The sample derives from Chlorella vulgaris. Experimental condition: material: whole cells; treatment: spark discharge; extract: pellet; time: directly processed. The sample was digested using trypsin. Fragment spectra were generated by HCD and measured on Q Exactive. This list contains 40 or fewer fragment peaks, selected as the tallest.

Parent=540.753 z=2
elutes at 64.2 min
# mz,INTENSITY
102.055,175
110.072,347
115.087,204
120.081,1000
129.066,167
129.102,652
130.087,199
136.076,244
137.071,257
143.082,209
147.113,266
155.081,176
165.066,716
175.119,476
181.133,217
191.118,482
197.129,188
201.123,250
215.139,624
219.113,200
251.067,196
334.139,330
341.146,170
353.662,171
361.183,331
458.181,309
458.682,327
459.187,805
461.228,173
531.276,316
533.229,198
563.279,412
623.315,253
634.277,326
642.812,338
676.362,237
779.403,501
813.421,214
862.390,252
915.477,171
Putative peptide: AFDLTGDGER
Certainty: 0.99
Backbone bonds with an ion: 6 of 9 | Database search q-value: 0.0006 | Source protein: Uncharacterized protein (D9Q98_007898, A0A9D4YTZ3) | Observed mass: 1079.491 Da | Order taken from the database: A1-F2, G6-D7, G8-E9
Marked peaks: {"imm(F)": 120.081, "y(4)-NH3": 459.187, "a(2)": 191.118, "y(1)": 175.119, "y(3)": 361.183, "b(3)": 334.139, "y(6)": 634.277, "y(8)": 862.390, "b(2)": 219.113, "y(5)": 533.229, "imm(E)": 102.055}